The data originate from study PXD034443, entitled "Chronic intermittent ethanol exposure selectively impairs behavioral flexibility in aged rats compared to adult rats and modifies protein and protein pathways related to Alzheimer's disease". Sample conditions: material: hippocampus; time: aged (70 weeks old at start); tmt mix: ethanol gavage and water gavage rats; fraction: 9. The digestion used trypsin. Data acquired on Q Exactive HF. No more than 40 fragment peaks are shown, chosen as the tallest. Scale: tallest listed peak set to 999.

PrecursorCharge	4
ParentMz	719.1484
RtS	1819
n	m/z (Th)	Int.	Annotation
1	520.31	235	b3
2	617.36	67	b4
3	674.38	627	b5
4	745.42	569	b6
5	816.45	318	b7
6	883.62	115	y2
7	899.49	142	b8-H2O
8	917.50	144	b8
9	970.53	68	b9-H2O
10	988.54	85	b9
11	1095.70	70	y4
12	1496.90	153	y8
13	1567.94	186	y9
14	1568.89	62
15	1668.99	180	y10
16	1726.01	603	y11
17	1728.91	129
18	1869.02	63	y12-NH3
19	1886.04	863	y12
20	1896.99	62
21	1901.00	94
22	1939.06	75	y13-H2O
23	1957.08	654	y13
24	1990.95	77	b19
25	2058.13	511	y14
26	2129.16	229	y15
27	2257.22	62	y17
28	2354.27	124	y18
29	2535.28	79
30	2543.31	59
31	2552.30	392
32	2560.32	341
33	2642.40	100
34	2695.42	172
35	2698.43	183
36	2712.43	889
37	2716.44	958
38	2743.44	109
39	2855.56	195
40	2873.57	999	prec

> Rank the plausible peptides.
(tmtpro)-GTGPGAATAC(cam)GTASSARPDK(tmtpro)K(tmtpro)
Confidence: 0.99

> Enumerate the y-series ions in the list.
y2, y4, y8, y9, y10, y11, y12, y13, y14, y15, y17 and y18.

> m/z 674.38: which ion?
m/z 674.38 corresponds to b5, i.e. the first 5 residues (GTGPG), charge 1+.